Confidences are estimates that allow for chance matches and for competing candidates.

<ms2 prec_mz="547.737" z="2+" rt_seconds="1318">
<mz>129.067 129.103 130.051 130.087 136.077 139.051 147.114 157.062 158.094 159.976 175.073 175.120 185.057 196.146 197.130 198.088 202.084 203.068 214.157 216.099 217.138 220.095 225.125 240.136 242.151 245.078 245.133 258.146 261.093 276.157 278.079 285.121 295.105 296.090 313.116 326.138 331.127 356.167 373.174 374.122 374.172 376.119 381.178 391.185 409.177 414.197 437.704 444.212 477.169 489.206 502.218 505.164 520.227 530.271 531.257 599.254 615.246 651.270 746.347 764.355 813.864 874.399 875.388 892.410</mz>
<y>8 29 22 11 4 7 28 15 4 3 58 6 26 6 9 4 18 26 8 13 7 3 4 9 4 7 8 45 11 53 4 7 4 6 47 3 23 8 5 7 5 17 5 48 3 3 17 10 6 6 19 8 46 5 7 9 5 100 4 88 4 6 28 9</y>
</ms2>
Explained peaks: y1-H2O = 129.103, y1-NH3 = 130.087, y1 = 147.114, a2 = 175.073, b2-H2O = 185.057, internal SQ-H2O = 198.088, b2 = 203.068, internal QL-CO = 214.157, internal SQ = 216.099, internal LM-CO = 217.138, internal QL = 242.151, internal ED = 245.078, internal LM = 245.133, y2-H2O = 258.146, internal ME = 261.093, y2 = 276.157, b3-H2O = 313.116, y5^2 = 326.138, b3 = 331.127, y3-H2O = 373.174, internal EDE = 374.122, internal MED = 376.119, y3 = 391.185, y7-H2O^2 = 437.704, b4 = 444.212, internal LMED = 489.206, y4-H2O = 502.218, internal MEDE = 505.164, y4 = 520.227, y5 = 651.270, y6-H2O = 746.347, y6 = 764.355, y7-H2O = 874.399, y7-NH3 = 875.388, y7 = 892.410
Proposed sequence: DSQLMEDEK, near certain
Calculated monoisotopic mass: 1093.4598 Da; Backbone bonds with an ion: 7 of 8; Protein match: Elongin-B (LOC113493415, A0A7E5VFX1); Protein positions: 48-56; Taxon: Trichoplusia ni; Stretches of unproven order: D1-S2

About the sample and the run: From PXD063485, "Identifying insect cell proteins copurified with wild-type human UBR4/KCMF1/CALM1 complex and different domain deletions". Origin (species): Trichoplusia ni. Peptides were produced with trypsin as the protease. The mass spectrometer used was Orbitrap Exploris 480, with HCD as the fragmentation method.